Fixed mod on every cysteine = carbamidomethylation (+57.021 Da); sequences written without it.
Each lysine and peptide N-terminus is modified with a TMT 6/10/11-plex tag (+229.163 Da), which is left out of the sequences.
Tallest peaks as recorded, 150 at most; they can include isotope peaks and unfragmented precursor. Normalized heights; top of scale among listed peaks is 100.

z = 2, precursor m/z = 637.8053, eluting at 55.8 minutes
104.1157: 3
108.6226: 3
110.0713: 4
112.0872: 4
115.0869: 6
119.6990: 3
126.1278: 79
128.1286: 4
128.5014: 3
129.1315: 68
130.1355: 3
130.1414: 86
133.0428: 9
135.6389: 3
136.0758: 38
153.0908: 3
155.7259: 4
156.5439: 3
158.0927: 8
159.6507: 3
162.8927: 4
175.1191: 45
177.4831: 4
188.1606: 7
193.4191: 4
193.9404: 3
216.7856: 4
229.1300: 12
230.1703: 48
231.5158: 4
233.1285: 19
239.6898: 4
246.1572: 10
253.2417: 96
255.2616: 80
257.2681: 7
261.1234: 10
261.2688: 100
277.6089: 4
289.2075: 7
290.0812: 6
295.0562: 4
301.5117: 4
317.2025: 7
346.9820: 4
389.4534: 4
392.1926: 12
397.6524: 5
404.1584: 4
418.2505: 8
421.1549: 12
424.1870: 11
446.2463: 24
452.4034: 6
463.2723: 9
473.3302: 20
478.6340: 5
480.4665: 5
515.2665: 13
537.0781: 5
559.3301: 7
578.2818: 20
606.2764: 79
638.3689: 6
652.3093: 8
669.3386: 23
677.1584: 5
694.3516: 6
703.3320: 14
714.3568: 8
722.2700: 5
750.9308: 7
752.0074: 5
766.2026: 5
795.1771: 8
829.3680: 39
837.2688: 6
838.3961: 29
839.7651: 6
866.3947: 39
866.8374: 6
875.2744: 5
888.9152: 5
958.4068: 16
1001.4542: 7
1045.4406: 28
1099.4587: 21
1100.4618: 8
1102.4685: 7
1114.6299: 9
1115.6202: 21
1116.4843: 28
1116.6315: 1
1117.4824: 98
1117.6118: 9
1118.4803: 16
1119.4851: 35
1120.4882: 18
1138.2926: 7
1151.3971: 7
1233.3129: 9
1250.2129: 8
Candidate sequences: {"SECPYYAR": 0.99}
PTMs: only the fixed ones
Precursor error: -0.3 ppm
Matched intensity: 46%
Backbone bonds with an ion: 7 of 7
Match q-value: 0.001
Assigned peaks:
* 112.0872 = R-NH3 immonium
* 126.1278 = tag reporter
* 128.1286 = tag reporter
* 129.1315 = tag reporter
* 130.1355 = tag reporter
* 130.1414 = tag reporter
* 133.0428 = C(cam) immonium
* 136.0758 = Y immonium
* 158.0927 = y1-NH3
* 175.1191 = y1
* 229.1300 = y2-NH3
* 230.1703 = whole tag
* 246.1572 = y2
* 289.2075 = a1
* 317.2025 = b1
* 392.1926 = y3-NH3
* 418.2505 = a2
* 421.1549 = int CPY
* 424.1870 = int PYY
* 446.2463 = b2
* 578.2818 = a3
* 606.2764 = b3
* 652.3093 = y5-NH3
* 669.3386 = y5
* 703.3320 = b4
* 829.3680 = y6
* 838.3961 = a5
* 866.3947 = b5
* 958.4068 = y7

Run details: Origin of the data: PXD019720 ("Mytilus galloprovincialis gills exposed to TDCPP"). Species sampled: Mytilus galloprovincialis. The sample: run type: fraction series; material: gills; mixed conditions: control, solvent control (acetone) and TDCPP 10 µg/L at 7 and 28 days; extract: high pH reversed-phase peptide fraction; fraction: fraction 2. Digest: trypsin. The instrument was LTQ Orbitrap Elite.